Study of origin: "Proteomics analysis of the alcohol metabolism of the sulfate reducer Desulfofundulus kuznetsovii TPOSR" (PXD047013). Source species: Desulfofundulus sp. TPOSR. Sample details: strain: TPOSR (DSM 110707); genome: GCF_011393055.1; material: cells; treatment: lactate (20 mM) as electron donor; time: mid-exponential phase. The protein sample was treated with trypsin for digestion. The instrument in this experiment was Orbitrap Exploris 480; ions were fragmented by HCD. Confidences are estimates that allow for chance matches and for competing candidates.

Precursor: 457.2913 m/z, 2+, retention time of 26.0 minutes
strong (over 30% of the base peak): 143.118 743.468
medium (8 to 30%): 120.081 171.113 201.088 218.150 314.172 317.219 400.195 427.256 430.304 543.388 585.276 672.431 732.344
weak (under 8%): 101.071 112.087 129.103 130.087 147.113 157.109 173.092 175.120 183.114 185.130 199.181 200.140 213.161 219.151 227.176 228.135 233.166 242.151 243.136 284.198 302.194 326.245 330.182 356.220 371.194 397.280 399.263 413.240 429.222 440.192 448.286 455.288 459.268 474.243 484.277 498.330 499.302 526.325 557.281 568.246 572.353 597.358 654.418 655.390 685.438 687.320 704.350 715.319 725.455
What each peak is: 147.113 y1+, 218.150 y2+, 317.219 y3+, 430.304 y4+, 543.388 y5+, 672.431 y6+, 743.468 y7+, 171.113 b2+, 242.151 b3+, 371.194 b4+, 484.277 b5+, 597.358 b6+, 129.103 y1-H2O+, 130.087 y1-NH3+, 200.140 y2-H2O+, 654.418 y6-H2O+, 725.455 y7-H2O+, 143.118 a2+, 448.286 precursor-H2O++, 173.092 AE-CO internal, 185.130 IA internal, 199.181 II-CO internal, 201.088 AE internal, 213.161 IV internal, 227.176 II internal, 243.136 EI internal, 284.198 IVA internal, 314.172 IAE internal, 326.245 IIV internal, 356.220 EII internal, 397.280 IIVA internal, 427.256 IAEI internal, 455.288 EIIV internal, 219.151 y2+ isotope
Proposed peptide: GIAEIIVAK [99%]
Chemical formula: C42H76N10O12
Calculated mass: 912.5644 Da
Precursor error: +4.0 ppm
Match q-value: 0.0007
Neutral mass: 912.568 Da
Residues whose order the peaks leave open: G1-I2